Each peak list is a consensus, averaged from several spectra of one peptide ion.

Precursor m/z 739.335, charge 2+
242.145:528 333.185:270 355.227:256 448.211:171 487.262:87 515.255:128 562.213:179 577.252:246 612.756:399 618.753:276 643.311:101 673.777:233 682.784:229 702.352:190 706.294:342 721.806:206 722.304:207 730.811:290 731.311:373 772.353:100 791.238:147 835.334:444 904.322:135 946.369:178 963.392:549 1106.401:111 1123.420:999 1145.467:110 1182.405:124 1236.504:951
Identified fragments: 242.145 [b2], 333.185 [y2], 355.227 [b3], 448.211 [y3], 487.262 [a4], 515.255 [b4], 562.213 [y8^2], 577.252 [y4], 618.753 [y9^2], 643.311 [b5], 673.777 [y10-H2O^2], 682.784 [y10^2], 706.294 [y5], 730.811 [parent-NH3^2], 731.311 [parent-NH3^2+i], 772.353 [b6], 835.334 [y6], 946.369 [y7-NH3], 963.392 [y7], 1106.401 [y8-NH3], 1123.420 [y8], 1145.467 [b9], 1236.504 [y9]
Putative peptide: LQIC[Carbamidomethyl]QEEEDWK [99%]
Modifications: carbamidomethylation on C4 | Share of listed intensity explained: 84% | Cleavages seen: 9 of 10

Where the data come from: The sample is from Zea mays. Method used for fragmentation: CID.